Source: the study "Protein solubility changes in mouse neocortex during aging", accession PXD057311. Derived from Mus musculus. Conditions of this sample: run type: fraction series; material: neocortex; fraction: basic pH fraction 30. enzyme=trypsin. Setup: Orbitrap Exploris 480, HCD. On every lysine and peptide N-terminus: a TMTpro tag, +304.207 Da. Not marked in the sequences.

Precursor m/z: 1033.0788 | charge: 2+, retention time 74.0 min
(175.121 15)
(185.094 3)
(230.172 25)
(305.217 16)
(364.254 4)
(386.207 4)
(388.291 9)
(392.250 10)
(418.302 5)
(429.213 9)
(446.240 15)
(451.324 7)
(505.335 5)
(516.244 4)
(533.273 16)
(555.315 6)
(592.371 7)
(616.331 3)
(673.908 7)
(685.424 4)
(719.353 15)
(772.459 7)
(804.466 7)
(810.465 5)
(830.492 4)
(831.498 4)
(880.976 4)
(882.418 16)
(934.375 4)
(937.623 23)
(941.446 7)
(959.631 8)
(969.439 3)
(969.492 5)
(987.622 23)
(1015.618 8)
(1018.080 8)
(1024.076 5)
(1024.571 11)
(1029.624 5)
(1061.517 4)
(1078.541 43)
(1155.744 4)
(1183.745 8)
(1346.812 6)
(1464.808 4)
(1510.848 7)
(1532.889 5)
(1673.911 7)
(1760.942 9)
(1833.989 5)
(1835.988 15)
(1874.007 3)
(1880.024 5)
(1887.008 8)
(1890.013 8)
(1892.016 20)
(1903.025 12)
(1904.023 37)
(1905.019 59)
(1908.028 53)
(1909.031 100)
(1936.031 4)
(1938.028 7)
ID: SYKPVYWSPSSR 99%
PTMs: only the fixed ones; Molecular formula: C84[13C]14H147N19[15N]4O25; Calculated monoisotopic mass: 2064.1290 Da; Intensity explained: 35%; Bonds covered: 8 of 11; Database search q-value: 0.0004; Species: Mus musculus; Neutral mass: 2064.143 Da; Residues the ladder does not order: P4-V5, P9-S11
Peak labels: y1 175.121 | intact tag 305.217 | a1 364.254 | b1 392.250 | y4-NH3 429.213 | y4 446.240 | y5-NH3 516.244 | y5 533.273 | b2 555.315 | b6^2 673.908 | y6 719.353 | b8^2 810.465 | y7 882.418 | a3 959.631 | b3 987.622 | precursor-H2O^2 1024.076 | precursor-NH3^2 1024.571 | y9-NH3 1061.517 | y9 1078.541 | a5 1155.744 | b5 1183.745 | b6 1346.812 | y10 1510.848 | b7 1532.889 | y11 1673.911 | b11-NH3 1874.007